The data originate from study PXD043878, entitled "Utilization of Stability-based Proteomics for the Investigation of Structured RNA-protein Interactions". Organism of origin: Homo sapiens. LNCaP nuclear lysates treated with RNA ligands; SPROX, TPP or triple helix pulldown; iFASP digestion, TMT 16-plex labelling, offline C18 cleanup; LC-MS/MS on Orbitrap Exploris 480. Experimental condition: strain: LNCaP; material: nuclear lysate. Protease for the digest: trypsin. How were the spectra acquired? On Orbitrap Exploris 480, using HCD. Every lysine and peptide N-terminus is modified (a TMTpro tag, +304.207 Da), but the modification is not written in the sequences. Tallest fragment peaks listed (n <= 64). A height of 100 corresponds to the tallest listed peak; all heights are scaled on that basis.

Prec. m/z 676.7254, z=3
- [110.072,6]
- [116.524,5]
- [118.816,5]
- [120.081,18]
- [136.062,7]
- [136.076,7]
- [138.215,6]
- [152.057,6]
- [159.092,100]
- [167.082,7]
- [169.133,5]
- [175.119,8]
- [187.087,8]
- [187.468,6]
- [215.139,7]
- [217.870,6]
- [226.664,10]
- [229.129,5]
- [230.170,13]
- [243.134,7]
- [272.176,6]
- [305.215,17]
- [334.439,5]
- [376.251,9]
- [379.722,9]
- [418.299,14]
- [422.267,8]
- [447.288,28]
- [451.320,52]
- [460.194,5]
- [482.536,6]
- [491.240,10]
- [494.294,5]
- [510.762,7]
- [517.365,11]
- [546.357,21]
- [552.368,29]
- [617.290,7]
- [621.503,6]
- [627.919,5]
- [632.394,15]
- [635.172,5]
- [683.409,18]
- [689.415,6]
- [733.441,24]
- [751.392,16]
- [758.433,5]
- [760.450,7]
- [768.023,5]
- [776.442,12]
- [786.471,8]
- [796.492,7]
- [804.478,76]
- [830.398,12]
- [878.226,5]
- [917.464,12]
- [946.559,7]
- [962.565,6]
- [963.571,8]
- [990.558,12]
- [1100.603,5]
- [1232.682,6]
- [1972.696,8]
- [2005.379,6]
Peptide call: LVDTAWLEIMTK
How sure: 99%
Mods: only the fixed ones | Theoretical neutral mass: 2027.1622 Da | Precursor mass error: -3.9 ppm | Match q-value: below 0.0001 | Order not shown by the fragments: L7-E8
Explained peaks:
- [110.072,6] <unknown>
- [116.524,5] <unknown>
- [118.816,5] <unknown>
- [120.081,18] <unknown>
- [136.062,7] <unknown>
- [136.076,7] <unknown>
- [138.215,6] <unknown>
- [152.057,6] <unknown>
- [159.092,100] <immonium W>
- [167.082,7] <unknown>
- [169.133,5] <unknown>
- [175.119,8] <unknown>
- [187.087,8] <unknown>
- [187.468,6] <unknown>
- [215.139,7] <int(LE-CO)>
- [217.870,6] <unknown>
- [226.664,10] <unknown>
- [229.129,5] <unknown>
- [230.170,13] <unknown>
- [243.134,7] <int(LE)>
- [272.176,6] <unknown>
- [305.215,17] <intact tag>
- [334.439,5] <unknown>
- [376.251,9] <unknown>
- [379.722,9] <unknown>
- [418.299,14] <b1>
- [422.267,8] <unknown>
- [447.288,28] <unknown>
- [451.320,52] <y1>
- [460.194,5] <unknown>
- [482.536,6] <unknown>
- [491.240,10] <unknown>
- [494.294,5] <unknown>
- [510.762,7] <unknown>
- [517.365,11] <b2>
- [546.357,21] <unknown>
- [552.368,29] <y2>
- [617.290,7] <unknown>
- [621.503,6] <unknown>
- [627.919,5] <unknown>
- [632.394,15] <b3>
- [635.172,5] <unknown>
- [683.409,18] <y3>
- [689.415,6] <unknown>
- [733.441,24] <b4>
- [751.392,16] <unknown>
- [758.433,5] <unknown>
- [760.450,7] <unknown>
- [768.023,5] <unknown>
- [776.442,12] <unknown>
- [786.471,8] <b5-H2O>
- [796.492,7] <y4>
- [804.478,76] <b5>
- [830.398,12] <unknown>
- [878.226,5] <unknown>
- [917.464,12] <unknown>
- [946.559,7] <unknown>
- [962.565,6] <a6>
- [963.571,8] <unknown>
- [990.558,12] <b6>
- [1100.603,5] <unknown>
- [1232.682,6] <b8>
- [1972.696,8] <unknown>
- [2005.379,6] <unknown>